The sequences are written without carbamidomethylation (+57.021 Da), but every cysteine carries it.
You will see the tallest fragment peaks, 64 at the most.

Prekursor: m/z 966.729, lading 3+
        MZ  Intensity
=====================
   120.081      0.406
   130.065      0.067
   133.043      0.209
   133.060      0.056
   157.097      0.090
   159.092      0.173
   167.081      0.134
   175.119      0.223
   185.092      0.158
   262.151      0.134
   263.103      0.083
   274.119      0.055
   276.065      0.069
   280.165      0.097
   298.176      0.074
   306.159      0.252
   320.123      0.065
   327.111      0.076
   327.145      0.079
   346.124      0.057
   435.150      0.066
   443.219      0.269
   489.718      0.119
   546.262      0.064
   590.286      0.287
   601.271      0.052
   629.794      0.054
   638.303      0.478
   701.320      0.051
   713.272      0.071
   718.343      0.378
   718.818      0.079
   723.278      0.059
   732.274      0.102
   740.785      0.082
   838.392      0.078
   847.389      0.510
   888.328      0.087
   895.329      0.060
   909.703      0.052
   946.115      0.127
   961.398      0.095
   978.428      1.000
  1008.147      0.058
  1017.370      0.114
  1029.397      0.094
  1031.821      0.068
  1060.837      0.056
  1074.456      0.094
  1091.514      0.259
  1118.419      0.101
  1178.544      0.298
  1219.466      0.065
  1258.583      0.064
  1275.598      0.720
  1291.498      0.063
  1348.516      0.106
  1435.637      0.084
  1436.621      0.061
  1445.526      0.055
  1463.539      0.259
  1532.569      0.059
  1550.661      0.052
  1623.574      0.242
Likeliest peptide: GDFN[Deamidated]GQMHETTEDCPSIMEQFHMR, probability 0.98
PTMs: deamidation on N4
Formula: C119H176N34O43S4
Theoretical neutral mass: 2897.1513 Da
Intensity explained: 83%
Cleavages seen: 19 of 23
From protein: Gamma-crystallin S (CRYGS, P06504)
Observed mass: 2897.165 Da
Identified fragments:
120.081,Imm-F
133.043,Imm-C(cam)
157.097,int. PS-CO
167.081,int. PS-H2O
175.119,y1
185.092,int. PS
263.103,int. DF
276.065,int. DC
280.165,int. PSI-H2O
298.176,int. PSI
306.159,y2
320.123,b3
346.124,int. TED
435.150,b4
443.219,y3
489.718,y7++
546.262,y8++
590.286,y4
629.794,y10-NH3++
638.303,y10++
701.320,y5-NH3
718.343,y5
723.278,b13-H2O++
732.274,b13++
847.389,y6
888.328,b8
895.329,b16-H2O++
961.398,y7-NH3
978.428,y7
1017.370,b9
1074.456,y17++
1091.514,y8
1118.419,b10
1178.544,y9
1219.466,b11
1258.583,y10-NH3
1275.598,y10
1348.516,b12
1435.637,y11
1445.526,b13-H2O
1463.539,b13
1550.661,y12
1623.574,b14

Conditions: Sample organism: Bos taurus. Sample details: material: lens cortex (laser capture microdissected). The proteins were cleaved with trypsin. The instrument was Q Exactive Plus, and the fragmentation method was HCD.